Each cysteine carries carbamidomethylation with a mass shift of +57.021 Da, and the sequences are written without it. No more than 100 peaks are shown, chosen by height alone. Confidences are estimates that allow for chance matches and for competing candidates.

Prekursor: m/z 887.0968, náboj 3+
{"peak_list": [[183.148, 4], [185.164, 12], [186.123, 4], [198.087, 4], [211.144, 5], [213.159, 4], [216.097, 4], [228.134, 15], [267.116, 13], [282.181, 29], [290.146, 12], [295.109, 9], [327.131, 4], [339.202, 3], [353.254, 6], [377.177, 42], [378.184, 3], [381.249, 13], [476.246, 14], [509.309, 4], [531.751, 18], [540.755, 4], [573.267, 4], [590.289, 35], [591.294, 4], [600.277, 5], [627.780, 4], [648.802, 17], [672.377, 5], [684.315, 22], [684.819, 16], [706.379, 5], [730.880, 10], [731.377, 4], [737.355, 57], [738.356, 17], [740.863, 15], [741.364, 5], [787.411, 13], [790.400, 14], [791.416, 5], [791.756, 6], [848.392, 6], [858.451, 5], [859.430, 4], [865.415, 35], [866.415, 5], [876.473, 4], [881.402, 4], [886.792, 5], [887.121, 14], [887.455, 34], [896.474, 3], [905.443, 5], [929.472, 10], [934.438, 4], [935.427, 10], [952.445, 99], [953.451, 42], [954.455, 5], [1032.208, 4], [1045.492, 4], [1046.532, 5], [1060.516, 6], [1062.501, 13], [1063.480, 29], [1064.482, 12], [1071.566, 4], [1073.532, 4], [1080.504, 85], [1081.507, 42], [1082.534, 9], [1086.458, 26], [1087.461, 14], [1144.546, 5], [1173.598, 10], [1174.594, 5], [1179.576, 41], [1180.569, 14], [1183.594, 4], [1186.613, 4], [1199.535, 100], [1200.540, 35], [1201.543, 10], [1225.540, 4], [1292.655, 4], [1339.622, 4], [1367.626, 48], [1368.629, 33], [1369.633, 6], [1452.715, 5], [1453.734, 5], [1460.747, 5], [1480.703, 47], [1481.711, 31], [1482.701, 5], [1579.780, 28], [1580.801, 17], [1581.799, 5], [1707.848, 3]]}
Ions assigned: 183.148: int. LP-28 | 185.164: int. LV-28 | 198.087: int. QS-18 | 211.144: int. LP | 213.159: int. LV | 216.097: int. QS | 228.134: int. VQ | 267.116: a2 | 282.181: int. LPA | 290.146: y2 | 295.109: b2 | 377.177: y3 | 381.249: int. PALV | 476.246: y4 | 509.309: int. PALVQ | 531.751: y9-18^2 | 540.755: y9^2 | 573.267: y5-17 | 590.289: y5 | 591.294: y5 13C | 600.277: b9^2 | 648.802: b10^2 | 684.315: b11^2 | 684.819: b11^2 13C | 730.880: y13^2 | 731.377: y13^2 13C | 737.355: y6 | 738.356: y6 13C | 740.863: b12^2 | 741.364: b12^2 13C | 787.411: y14^2 | 790.400: b13^2 | 848.392: y7-17 | 865.415: y7 | 866.415: y7 13C | 934.438: y8-18 | 935.427: y8-17 | 952.445: y8 | 953.451: y8 13C | 954.455: y8 13C2 | 1062.501: y9-18 | 1063.480: y9-17 | 1064.482: y9-17 13C | 1080.504: y9 | 1081.507: y9 13C | 1086.458: b8 | 1087.461: b8 13C | 1179.576: y10 | 1180.569: y10 13C | 1199.535: b9 | 1200.540: b9 13C | 1201.543: b9 13C2 | 1292.655: y11 | 1367.626: b11 | 1368.629: b11 13C | 1369.633: b11 13C2 | 1452.715: a12 | 1460.747: y13 | 1480.703: b12 | 1481.711: b12 13C | 1579.780: b13 | 1707.848: b14
Interpretation: MYDYLRDELPALVQSQFNVSDR - near certain
Mods: none
Elemental formula: C117H179N31O38S
Bond coverage: 14 of 21
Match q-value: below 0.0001
Neutral mass: 2658.269 Da
Stretches of unproven order: M1-Y2, D3-E8, D21-R22

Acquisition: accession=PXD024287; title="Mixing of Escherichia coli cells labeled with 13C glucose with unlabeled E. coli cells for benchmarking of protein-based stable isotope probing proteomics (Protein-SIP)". In terms of species, the sample is from Escherichia coli. The sample: strain: K-12; material: cell pellet; medium: M9 minimal medium with glucose. Digested with trypsin. Precursors were fragmented using HCD; instrument: Q Exactive Plus.